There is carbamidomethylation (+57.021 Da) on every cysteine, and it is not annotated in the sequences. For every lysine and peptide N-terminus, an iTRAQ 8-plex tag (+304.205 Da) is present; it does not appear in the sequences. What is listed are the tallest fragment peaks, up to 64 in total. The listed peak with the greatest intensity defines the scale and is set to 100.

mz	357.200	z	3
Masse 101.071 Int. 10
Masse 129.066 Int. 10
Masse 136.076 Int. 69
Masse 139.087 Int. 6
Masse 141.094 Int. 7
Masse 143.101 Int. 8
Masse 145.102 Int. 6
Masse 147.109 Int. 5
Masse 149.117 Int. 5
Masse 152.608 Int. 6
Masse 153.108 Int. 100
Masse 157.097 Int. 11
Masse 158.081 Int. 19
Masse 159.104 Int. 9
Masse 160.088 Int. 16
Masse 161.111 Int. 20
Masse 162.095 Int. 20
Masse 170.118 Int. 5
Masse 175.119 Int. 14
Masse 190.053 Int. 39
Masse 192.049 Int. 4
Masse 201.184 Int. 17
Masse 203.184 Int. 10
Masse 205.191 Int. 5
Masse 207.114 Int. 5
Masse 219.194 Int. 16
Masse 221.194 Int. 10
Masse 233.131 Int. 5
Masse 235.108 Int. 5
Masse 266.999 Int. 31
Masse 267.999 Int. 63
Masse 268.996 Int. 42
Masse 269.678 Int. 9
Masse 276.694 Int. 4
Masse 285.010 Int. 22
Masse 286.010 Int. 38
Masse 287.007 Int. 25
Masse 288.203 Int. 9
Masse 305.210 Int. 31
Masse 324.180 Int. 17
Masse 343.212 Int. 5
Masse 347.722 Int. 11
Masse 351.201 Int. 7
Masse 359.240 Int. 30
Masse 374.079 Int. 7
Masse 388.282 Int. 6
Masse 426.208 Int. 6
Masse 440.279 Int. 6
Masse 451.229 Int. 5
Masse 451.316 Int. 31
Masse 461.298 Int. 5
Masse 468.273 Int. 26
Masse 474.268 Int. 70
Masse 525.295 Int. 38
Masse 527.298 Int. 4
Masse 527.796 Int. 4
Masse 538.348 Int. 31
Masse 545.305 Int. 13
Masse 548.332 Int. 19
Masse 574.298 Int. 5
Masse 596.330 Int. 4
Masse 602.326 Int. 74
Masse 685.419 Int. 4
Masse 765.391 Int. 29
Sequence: YGADALR
Confidence: confident, 99%
Mods: only the fixed ones
Formula: C40[13C]7H76N13[15N]O14
Source protein: isoleucine--tRNA ligase (PTTT1_LOCUS22731, A0A8J9X4S7)
Residues whose order the peaks leave open: none
Peak assignments:
Masse 101.071 Int. 10 <?>
Masse 129.066 Int. 10 <?>
Masse 136.076 Int. 69 <imm Y>
Masse 139.087 Int. 6 <?>
Masse 141.094 Int. 7 <?>
Masse 143.101 Int. 8 <?>
Masse 145.102 Int. 6 <?>
Masse 147.109 Int. 5 <?>
Masse 149.117 Int. 5 <?>
Masse 152.608 Int. 6 <?>
Masse 153.108 Int. 100 <?>
Masse 157.097 Int. 11 <?>
Masse 158.081 Int. 19 <?>
Masse 159.104 Int. 9 <?>
Masse 160.088 Int. 16 <?>
Masse 161.111 Int. 20 <?>
Masse 162.095 Int. 20 <?>
Masse 170.118 Int. 5 <?>
Masse 175.119 Int. 14 <y(1)>
Masse 190.053 Int. 39 <?>
Masse 192.049 Int. 4 <?>
Masse 201.184 Int. 17 <?>
Masse 203.184 Int. 10 <?>
Masse 205.191 Int. 5 <?>
Masse 207.114 Int. 5 <?>
Masse 219.194 Int. 16 <?>
Masse 221.194 Int. 10 <?>
Masse 233.131 Int. 5 <?>
Masse 235.108 Int. 5 <?>
Masse 266.999 Int. 31 <?>
Masse 267.999 Int. 63 <?>
Masse 268.996 Int. 42 <?>
Masse 269.678 Int. 9 <?>
Masse 276.694 Int. 4 <?>
Masse 285.010 Int. 22 <?>
Masse 286.010 Int. 38 <?>
Masse 287.007 Int. 25 <?>
Masse 288.203 Int. 9 <y(2)>
Masse 305.210 Int. 31 <cleaved tag>
Masse 324.180 Int. 17 <?>
Masse 343.212 Int. 5 <?>
Masse 347.722 Int. 11 <?>
Masse 351.201 Int. 7 <precursor-H2O^3+>
Masse 359.240 Int. 30 <y(3)>
Masse 374.079 Int. 7 <?>
Masse 388.282 Int. 6 <?>
Masse 426.208 Int. 6 <?>
Masse 440.279 Int. 6 <a(1)>
Masse 451.229 Int. 5 <?>
Masse 451.316 Int. 31 <?>
Masse 461.298 Int. 5 <?>
Masse 468.273 Int. 26 <b(1)>
Masse 474.268 Int. 70 <y(4)>
Masse 525.295 Int. 38 <b(2)>
Masse 527.298 Int. 4 <y(5)-H2O>
Masse 527.796 Int. 4 <?>
Masse 538.348 Int. 31 <?>
Masse 545.305 Int. 13 <y(5)>
Masse 548.332 Int. 19 <?>
Masse 574.298 Int. 5 <?>
Masse 596.330 Int. 4 <b(3)>
Masse 602.326 Int. 74 <y(6)>
Masse 685.419 Int. 4 <?>
Masse 765.391 Int. 29 <?>

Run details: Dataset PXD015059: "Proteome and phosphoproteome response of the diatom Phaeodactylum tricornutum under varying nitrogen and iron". This one is from Phaeodactylum tricornutum. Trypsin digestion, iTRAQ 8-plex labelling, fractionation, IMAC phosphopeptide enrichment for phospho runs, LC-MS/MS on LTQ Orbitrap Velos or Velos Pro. Experimental condition: material: cells. Enzymatic digestion was performed using trypsin. What were the spectra measured on? LTQ Orbitrap Velos.